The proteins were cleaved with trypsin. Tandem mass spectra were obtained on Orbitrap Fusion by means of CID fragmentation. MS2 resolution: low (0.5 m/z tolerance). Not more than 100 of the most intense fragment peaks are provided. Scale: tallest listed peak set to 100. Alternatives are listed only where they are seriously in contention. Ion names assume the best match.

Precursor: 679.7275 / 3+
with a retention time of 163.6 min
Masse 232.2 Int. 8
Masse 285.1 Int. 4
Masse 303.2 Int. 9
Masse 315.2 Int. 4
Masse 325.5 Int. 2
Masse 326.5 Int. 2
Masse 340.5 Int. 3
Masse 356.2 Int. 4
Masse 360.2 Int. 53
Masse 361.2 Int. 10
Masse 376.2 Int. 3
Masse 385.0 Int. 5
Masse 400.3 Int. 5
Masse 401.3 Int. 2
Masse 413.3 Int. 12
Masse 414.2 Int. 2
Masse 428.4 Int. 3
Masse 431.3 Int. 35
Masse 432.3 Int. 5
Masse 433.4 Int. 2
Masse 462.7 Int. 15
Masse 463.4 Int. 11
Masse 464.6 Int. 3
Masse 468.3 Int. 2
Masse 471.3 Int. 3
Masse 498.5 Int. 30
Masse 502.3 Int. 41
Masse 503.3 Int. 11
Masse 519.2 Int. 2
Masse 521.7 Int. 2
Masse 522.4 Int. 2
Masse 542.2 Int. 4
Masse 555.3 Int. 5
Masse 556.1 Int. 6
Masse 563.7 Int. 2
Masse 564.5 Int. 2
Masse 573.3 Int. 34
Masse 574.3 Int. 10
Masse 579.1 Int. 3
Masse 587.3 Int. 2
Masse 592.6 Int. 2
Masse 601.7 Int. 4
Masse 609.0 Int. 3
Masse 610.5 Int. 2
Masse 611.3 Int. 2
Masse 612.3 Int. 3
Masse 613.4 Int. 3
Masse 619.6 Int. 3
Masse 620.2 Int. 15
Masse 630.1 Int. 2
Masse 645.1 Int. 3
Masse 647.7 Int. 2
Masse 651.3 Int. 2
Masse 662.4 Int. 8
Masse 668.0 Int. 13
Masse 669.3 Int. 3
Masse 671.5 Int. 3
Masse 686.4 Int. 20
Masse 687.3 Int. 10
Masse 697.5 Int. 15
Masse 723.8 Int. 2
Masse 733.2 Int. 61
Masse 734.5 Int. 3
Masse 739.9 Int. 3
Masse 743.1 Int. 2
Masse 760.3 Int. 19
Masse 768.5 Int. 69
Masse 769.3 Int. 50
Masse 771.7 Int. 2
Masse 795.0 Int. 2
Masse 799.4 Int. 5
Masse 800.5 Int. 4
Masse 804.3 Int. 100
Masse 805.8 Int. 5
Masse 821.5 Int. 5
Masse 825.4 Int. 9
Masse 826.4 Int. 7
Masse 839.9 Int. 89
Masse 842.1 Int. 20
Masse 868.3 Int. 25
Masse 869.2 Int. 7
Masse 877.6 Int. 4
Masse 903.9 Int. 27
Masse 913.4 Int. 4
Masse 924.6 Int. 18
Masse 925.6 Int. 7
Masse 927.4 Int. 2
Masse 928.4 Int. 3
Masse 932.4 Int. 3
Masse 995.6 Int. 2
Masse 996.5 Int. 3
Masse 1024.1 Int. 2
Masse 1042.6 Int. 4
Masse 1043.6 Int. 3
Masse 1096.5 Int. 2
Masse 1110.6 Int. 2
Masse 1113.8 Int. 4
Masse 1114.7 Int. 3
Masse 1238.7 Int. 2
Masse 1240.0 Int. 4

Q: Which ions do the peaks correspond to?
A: 232.2 -> y2 +GR, 303.2 -> y3 +A, 360.2 -> y4 +G, 431.3 -> y5 +A, 502.3 -> y6 +A, 573.3 -> y7 +A, 686.4 -> y8 +L, 1042.6 -> y11 +DQI, 1113.8 -> y12 +A, 400.3 -> b2 +[TMT6plex]-GL, 697.5 -> b5 +PTV, 825.4 -> b7 +AG, 924.6 -> b8 +V, 995.6 -> b9 +A, 498.5 -> b9 2+, 1110.6 -> b10 +D, 1238.7 -> b11 +Q, 620.2 -> b11 2+, 733.2 -> b13 2+ +IL, 804.3 -> b15 2+ +AA, 839.9 -> b16 2+ +A, 868.3 -> b17 2+ +G, 903.9 -> b18 2+ +A, 555.3 -> y7-H2O, 413.3 -> y5-H2O or b7 2+, 768.5 -> b6 or b14 2+, 361.2 -> y4 isotope, 432.3 -> y5 isotope, 503.3 -> y6 isotope, 574.3 -> y7 isotope, 687.3 -> y8 isotope, 925.6 -> b8 isotope, 1043.6 -> y11 isotope, 1114.7 -> y12 isotope

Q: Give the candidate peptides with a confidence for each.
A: [TMT6plex]-GLPTVAGVADQILAAAGAGR, 99%